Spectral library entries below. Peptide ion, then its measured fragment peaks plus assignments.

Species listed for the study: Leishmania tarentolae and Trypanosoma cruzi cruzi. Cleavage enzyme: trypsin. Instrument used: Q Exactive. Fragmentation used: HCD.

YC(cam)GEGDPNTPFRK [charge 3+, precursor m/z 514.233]
107.049 2
119.049 5
127.050 3
129.103 3 y1-H2O
130.086 2 y1-NH3
133.043 5 Imm-C(cam)
136.076 100 Imm-Y
141.066 4
147.044 2
147.113 2 y1
159.077 8 internal-GE-CO
164.070 2
167.082 2
175.119 1
181.097 45
184.108 2 internal-PN-CO
187.071 13 internal-GE
201.033 1
207.113 6
212.103 13 internal-PN
218.060 5 internal-C(cam)G
218.080 1
233.092 2
244.092 3 internal-GEG
267.145 1
268.129 1
269.125 1
284.087 2 internal-EGD-H2O
290.113 3
296.106 5 a2
302.099 1 internal-EGD
303.214 2 y2
307.074 6
313.151 5 internal-PNT
324.101 11 b2
330.075 1
341.109 2
347.102 6 internal-C(cam)GE
359.119 5 internal-GEGD
381.124 1 b3
401.230 2 internal-PFR
404.125 2 internal-C(cam)GEG
419.240 7
430.244 2 y7^2+
450.282 2 y3
501.140 2
510.165 2 b4
519.151 7
520.286 1
530.310 2 y4-NH3
547.335 31 y4
604.359 1
648.382 10 y5
664.207 1 b6-H2O
682.216 6 b6
713.369 1 internal-PNTPFR
731.381 3
744.409 1 y6-H2O
745.396 2 y6-NH3
762.425 6 y6
841.462 3 y7-H2O
842.456 3 y7-NH3
859.478 21 y7
1031.531 3 y9
How sure: 99%

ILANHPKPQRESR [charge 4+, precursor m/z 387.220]
110.072 100 Imm-H
110.080 3
112.087 4 Imm-R-NH3
116.070 2
129.103 25
136.087 2
138.067 2
141.066 4
157.109 2 y1-H2O
157.134 17 internal-LA-CO
158.093 2 y1-NH3
164.082 2
167.056 4
169.061 5
175.120 10 y1
178.134 6
185.129 12 internal-LA
186.088 4 internal-AN
199.164 1
199.181 42 a2
206.129 3
207.088 4
222.219 2
224.115 6 internal-NH-CO
226.156 10 internal-PK
227.176 6 b2
235.083 10
235.119 3 internal-HP
252.110 15 internal-NH
262.131 1
262.152 27 y2
277.169 3
278.126 3
280.105 4
285.011 4
299.171 2 internal-LAN
305.136 13
306.121 7
323.146 17 internal-ANH
324.156 2
355.071 17
371.104 2
391.205 3
408.235 15
436.231 6 internal-LANH
499.282 29 y8^2+
567.810 3 y9^2+
600.037 2
660.843 2
684.228 2
736.414 6 internal-PKPQRE
755.378 9 y6-NH3
772.411 5 y6
943.091 2
How sure: 85%
Alternatives: LLANHPKPQRESR, 10%

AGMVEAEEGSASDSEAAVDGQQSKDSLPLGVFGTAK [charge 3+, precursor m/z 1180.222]
258.109 5
259.093 6 internal-EE
260.107 67 b3
288.139 7 internal-GMV
295.140 6
300.155 13 internal-VEA
319.196 7 y3
330.129 8 internal-EAE
331.180 34 a4
359.175 28 b4
361.156 5
371.139 9
376.219 23 y4
385.191 5
389.148 15
412.221 11
440.178 5
442.167 7
443.198 11
460.185 8
470.207 12 b5-H2O
483.256 7
488.218 24 b5
514.233 7
523.289 38 y5
531.263 6 a6
559.255 24 b6
589.233 7
617.266 6
622.356 7 y6
643.279 6
660.294 5
670.282 6 b7-H2O
679.377 21 y7
688.296 22 b7
718.276 5
817.339 17 b8
874.363 7 b9
889.515 100 y9
924.479 5 y18^2+
961.393 6 b10
1002.597 9 y10
1014.418 5 b11-H2O
1089.633 20 y11
1119.447 6
1204.666 14 y12
1254.122 7 y25^2+
1254.609 12
1289.648 6 y26^2+
1333.695 6
1361.672 11 y28^2+
1419.789 13 y14
1426.186 8 y29^2+
1490.711 5 y30^2+
1526.238 6 y31^2+
1526.721 9
1547.854 7 y15
1590.751 6 y32^2+
1591.706 7
1732.927 25 y17
1833.807 5
1847.959 15 y18
1947.072 7
2018.055 7 y20
How sure: 99%

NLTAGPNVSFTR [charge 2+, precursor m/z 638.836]
88.040 4
91.160 2
97.496 3
97.678 2
101.071 2
102.056 2
105.389 3
110.072 2
116.617 3
127.087 2 internal-GP-CO
129.103 3
136.076 2
138.091 2
141.102 4
145.097 7 internal-TA-CO
155.082 3 internal-GP
155.118 9
173.092 5 internal-TA
175.119 9 y1
178.053 2
183.113 16
200.139 100 a2
207.113 2
210.026 3
211.108 7 b2-NH3
212.103 4 internal-PN
215.140 2 internal-LT
228.134 50 b2
230.114 2 internal-TAG
250.118 2
267.145 4
268.166 4
269.124 2 internal-GPN
270.146 3
272.171 2
276.165 4 y2
293.160 2
294.146 3
295.129 2
296.161 3
311.171 30 b3-H2O
312.157 3 b3-NH3
329.181 11 b3
340.199 2
351.165 2
368.191 3 internal-GPNV
382.209 8 b4-H2O
410.720 5 y7^2+
422.204 3
423.238 4 y3
439.230 7 y8^2+
510.267 18 y4
516.266 3 y10-H2O^2+
609.334 5 y5
723.380 5 y6
820.432 34 y7
860.429 3 y8-NH3
877.453 61 y8
931.454 2
948.490 57 y9
1005.503 3
1031.520 2 y10-H2O
1049.538 61 y10
1172.600 4
How sure: 99%